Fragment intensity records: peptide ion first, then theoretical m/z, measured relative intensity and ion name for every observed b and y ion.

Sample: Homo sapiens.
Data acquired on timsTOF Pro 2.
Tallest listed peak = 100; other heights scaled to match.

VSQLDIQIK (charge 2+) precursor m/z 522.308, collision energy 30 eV
BEGIN PEAKS
1) 260.197[14] y2
2) 315.166[23] b3
3) 388.255[23] y3
4) 428.250[27] b4
5) 501.340[20] y4
6) 543.277[27] b5
7) 616.366[86] y5
8) 656.361[9] b6
9) 729.451[100] y6
10) 784.420[18] b7
11) 857.509[64] y7
12) 944.541[87] y8
END PEAKS

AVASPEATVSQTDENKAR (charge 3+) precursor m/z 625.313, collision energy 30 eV
BEGIN PEAKS
1) 329.182[42] b4
2) 481.239[12] y8 2+
3) 574.289[27] y10 2+
4) 617.337[23] y5
5) 624.813[43] y11 2+
6) 626.314[29] b7
7) 660.331[83] y12 2+
8) 724.852[31] y13 2+
9) 732.363[33] y6
10) 773.379[38] y14 2+
11) 816.895[30] y15 2+
12) 826.430[22] b9
13) 833.411[28] y7
14) 850.410[35] b17 2+
15) 852.413[100] y16 2+
16) 1048.502[27] y9
17) 1147.570[33] y10
18) 1248.618[7] y11
END PEAKS

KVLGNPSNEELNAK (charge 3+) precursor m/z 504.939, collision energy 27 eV
BEGIN PEAKS
1) 228.171[23] b2
2) 332.193[28] y3
3) 341.255[22] b3
4) 398.276[8] b4
5) 409.206[14] y7 2+
6) 445.277[25] y4
7) 470.248[28] b9 2+
8) 501.249[28] y9 2+
9) 512.319[40] b5
10) 574.320[6] y5
11) 609.372[8] b6
12) 683.852[14] b13 2+
13) 692.857[25] y13 2+
14) 696.404[18] b7
15) 703.362[37] y6
16) 810.447[20] b8
17) 817.405[100] y7
18) 904.437[18] y8
19) 1001.490[30] y9
20) 1068.532[12] b10
END PEAKS

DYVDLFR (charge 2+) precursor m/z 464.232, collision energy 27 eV
BEGIN PEAKS
1) 279.098[27] b2
2) 322.187[6] y2
3) 378.166[1] b3
4) 435.271[16] y3
5) 493.193[1] b4
6) 550.298[100] y4
7) 649.367[85] y5
8) 812.430[4] y6
END PEAKS

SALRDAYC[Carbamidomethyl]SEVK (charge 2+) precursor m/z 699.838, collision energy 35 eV
BEGIN PEAKS
1) 246.181[83] y2
2) 375.224[84] y3
3) 543.289[100] b5
4) 614.326[78] b6
5) 777.389[55] b7
6) 785.350[83] y6
7) 856.387[94] y7
8) 937.420[59] b8
9) 971.414[34] y8
10) 1024.452[58] b9
11) 1153.494[66] b10
12) 1252.563[37] b11
END PEAKS

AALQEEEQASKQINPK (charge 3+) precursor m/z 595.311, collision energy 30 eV
BEGIN PEAKS
1) 244.166[21] y2
2) 384.224[18] b4
3) 599.351[19] y5
4) 636.333[24] y11 2+
5) 700.854[47] y12 2+
6) 764.884[100] y13 2+
7) 770.884[15] b14 2+
8) 771.352[34] b7
9) 814.478[11] y7
10) 821.426[25] y14 2+
11) 856.944[28] y15 2+
12) 885.515[24] y8
13) 1013.574[10] y9
14) 1142.616[4] y10
15) 1185.575[4] b11
16) 1271.659[15] y11
END PEAKS